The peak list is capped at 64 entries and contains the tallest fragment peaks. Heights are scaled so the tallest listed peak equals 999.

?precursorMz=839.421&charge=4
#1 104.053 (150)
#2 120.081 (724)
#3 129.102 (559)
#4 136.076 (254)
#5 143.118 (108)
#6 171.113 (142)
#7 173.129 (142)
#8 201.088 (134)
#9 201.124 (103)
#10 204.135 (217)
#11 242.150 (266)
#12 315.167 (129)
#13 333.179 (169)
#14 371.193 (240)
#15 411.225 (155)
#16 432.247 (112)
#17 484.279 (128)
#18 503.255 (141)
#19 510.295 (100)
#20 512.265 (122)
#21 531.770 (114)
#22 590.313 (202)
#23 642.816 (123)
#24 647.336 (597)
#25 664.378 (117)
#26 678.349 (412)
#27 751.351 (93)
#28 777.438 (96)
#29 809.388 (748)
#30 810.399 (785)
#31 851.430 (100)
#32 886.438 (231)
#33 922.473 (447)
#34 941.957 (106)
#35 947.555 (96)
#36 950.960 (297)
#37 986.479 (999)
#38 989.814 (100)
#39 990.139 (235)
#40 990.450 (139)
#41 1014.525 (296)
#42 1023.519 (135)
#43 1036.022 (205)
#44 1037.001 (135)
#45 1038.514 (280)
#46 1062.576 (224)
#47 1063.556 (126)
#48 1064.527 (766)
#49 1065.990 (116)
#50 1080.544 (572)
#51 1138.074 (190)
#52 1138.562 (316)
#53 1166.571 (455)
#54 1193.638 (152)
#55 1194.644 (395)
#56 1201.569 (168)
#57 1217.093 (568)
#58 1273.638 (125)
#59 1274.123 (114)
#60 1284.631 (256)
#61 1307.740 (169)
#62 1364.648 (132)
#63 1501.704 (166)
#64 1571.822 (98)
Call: KYTVADMITGFGVAEAAKHYYDIYGGTVEGK - 0.99
Calculated mass: 3353.6278 Da | Matched intensity: 74% | Bond coverage: 20 of 30 | Observed mass: 3353.655 Da | Stretches of unproven order: K1-D6, A16-K18, D22-I23, G26-T27, G30-K31
Fragment ions: imm. M 104.053 | imm. F 120.081 | y1-18 129.102 | imm. Y 136.076 | internal TV-28 173.129 | internal AE 201.088 | internal TV 201.124 | y2 204.135 | y3-18 315.167 | y3 333.179 | y4 432.247 | b9-18^2+ 503.255 | b9^2+ 512.265 | b10-18^2+ 531.770 | y6 590.313 | b12^2+ 642.816 | y7 647.336 | b6 678.349 | y13^2+ 751.351 | b7 809.388 | y8 810.399 | y16^2+ 886.438 | b8 922.473 | y17-18^2+ 941.957 | y17^2+ 950.960 | y18^2+ 986.479 | b9 1023.519 | y19^2+ 1036.022 | y10 1038.514 | y20^2+ 1064.527 | b10 1080.544 | y21^2+ 1138.074 | y22^2+ 1166.571 | y11 1201.569 | y23^2+ 1217.093 | y24^2+ 1273.638 | b12 1284.631 | y12 1364.648 | y13 1501.704
Further peaks fit a co-eluting peptide: AVAEILNDLEVVYTK/2 at m/z 838.96, with b2 171.113 | b3 242.150 | b4 371.193 | y3 411.225 | b5 484.279 | y4 510.295 | y10 1193.638

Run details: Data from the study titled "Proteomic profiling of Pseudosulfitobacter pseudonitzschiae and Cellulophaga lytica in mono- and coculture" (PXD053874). The study's record names Cellulophaga lytica and Pseudosulfitobacter pseudonitzschiae. The study examines how coculture on agar affects the proteomes of the marine bacteria Pseudosulfitobacter pseudonitzschiae SW and Cellulophaga lytica PlyA2, which interact through microbial hitchhiking. Monocultures of each strain and cocultures were grown on rich marine agar, with four biological replicate plates per condition, and analysed by label-free shotgun proteomics. Experimental condition: material: cells from agar colonies; medium: RMAR agar (1.2% agar). The proteins had been digested by trypsin. Instrument = Orbitrap Exploris 480; fragmentation = HCD.